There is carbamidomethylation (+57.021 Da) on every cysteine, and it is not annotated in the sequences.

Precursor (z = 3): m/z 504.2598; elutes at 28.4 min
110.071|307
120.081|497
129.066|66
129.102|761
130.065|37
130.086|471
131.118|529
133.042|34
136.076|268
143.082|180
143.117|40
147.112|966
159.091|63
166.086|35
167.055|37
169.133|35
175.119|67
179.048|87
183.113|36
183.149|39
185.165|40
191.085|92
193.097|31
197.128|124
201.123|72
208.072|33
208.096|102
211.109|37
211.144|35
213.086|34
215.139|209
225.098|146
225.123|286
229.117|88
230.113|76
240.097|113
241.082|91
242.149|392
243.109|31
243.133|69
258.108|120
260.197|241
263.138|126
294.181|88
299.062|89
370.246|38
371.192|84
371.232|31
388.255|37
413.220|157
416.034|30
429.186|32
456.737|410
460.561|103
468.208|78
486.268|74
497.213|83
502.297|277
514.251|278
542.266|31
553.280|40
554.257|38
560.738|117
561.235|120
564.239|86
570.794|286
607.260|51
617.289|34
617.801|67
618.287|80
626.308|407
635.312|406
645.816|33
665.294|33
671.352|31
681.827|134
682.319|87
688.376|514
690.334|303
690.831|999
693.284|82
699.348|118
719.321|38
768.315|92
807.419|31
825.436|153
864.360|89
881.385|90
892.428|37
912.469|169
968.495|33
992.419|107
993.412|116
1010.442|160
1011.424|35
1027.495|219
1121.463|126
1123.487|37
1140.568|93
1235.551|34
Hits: {"IQELDSHWNQLK": 0.99}
Formula: C67H103N19O21 | Calculated monoisotopic mass: 1509.7576 Da | Precursor error: -0.0 ppm | Bond coverage: 11 of 11 | Precursor neutral mass: 1509.758 Da | Order not fixed by the main ion series: none
Fragment assignments: y1 at 147.11; y2 at 260.20; y3 at 388.26; y4 at 502.30; y5 at 688.38; y6 at 825.44; y6 2+ at 413.22; y7 at 912.47; y7 2+ at 456.74; y8 at 1027.50; y8 2+ at 514.25; y9 at 1140.57; y9 2+ at 570.79; y10 2+ at 635.31; y11 2+ at 699.35; b2 at 242.15; b3 at 371.19; y1-H2O at 129.10; y1-NH3 at 130.09; y3-H2O at 370.25; y3-NH3 at 371.23; y5-NH3 at 671.35; y10-H2O 2+ at 626.31; y11-H2O 2+ at 690.33; y11-NH3 2+ at 690.83; b2-NH3 at 225.12; b10-H2O 2+ at 617.29; LD-CO internal at 201.12; EL-CO internal at 215.14; SH internal at 225.10; LD internal at 229.12; QE-CO internal at 230.11; QE-H2O internal at 240.10; NQ internal at 243.11; EL internal at 243.13; QE internal at 258.11; WNQ internal at 429.19; immonium H at 110.07; immonium W at 159.09

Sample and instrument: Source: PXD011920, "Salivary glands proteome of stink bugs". Comparative proteomics of salivary glands from two phytophagous stink bugs, the invasive brown marmorated stink bug and the native southern green stink bug, to characterise salivary proteins potentially involved in plant-insect interactions. Salivary glands were dissected from mature females of each species and analysed by LC-MS/MS. The sample: material: salivary glands (mature females); extract: soluble protein, trypsin digest. Protease: trypsin. The mass spectrometer was Q Exactive Plus.